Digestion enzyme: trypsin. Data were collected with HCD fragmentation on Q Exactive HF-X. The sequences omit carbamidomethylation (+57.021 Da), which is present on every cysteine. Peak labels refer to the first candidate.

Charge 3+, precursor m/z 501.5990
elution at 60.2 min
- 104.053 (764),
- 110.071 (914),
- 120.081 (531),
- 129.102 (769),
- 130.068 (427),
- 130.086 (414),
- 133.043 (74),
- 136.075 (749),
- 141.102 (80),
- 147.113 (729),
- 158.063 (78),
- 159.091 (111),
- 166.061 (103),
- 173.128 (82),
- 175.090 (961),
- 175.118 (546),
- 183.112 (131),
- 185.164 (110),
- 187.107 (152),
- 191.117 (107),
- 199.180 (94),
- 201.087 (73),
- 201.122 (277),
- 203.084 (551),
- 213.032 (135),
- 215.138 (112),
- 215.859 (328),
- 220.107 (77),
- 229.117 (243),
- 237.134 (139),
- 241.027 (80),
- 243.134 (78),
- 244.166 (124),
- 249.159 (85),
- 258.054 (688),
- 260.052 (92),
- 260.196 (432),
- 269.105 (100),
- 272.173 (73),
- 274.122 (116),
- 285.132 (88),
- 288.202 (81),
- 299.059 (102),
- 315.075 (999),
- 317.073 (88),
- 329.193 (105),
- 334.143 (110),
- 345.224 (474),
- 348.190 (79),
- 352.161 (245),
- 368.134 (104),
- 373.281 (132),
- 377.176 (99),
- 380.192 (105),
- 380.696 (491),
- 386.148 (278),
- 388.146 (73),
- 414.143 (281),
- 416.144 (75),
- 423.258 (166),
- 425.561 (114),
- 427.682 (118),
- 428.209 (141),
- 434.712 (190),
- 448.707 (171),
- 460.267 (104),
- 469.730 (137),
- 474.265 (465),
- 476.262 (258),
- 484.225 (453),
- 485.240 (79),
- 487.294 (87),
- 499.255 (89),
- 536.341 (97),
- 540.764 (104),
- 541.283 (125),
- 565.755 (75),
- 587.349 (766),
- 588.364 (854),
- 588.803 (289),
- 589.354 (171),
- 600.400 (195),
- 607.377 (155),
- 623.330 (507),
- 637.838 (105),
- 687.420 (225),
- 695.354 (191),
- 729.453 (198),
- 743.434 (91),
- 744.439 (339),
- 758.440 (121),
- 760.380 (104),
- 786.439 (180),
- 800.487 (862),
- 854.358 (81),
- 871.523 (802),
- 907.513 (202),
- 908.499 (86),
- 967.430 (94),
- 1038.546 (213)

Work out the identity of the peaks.
ion	m/z
Imm-M	104.05
Imm-H	110.07
y(1)-H2O+	129.10
y(1)-NH3+	130.09
Imm-Y	136.08
y(1)+	147.11
a(2)+	201.12
b(2)+	229.12
y(2)+	260.20
int. ALY	348.19
int. DVH	352.16
y(3)+	423.26
y(10)+++	425.56
b(7)++	448.71
b(8)++	484.23
y(4)+	536.34
b(9)++	540.76
y(5)+	607.38
y(10)++	637.84
y(11)++	695.35
y(6)+	744.44
y(8)+	1038.55

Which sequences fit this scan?
IDVHMYHALYLK
Estimated probability: 0.99
Competing matches: none in contention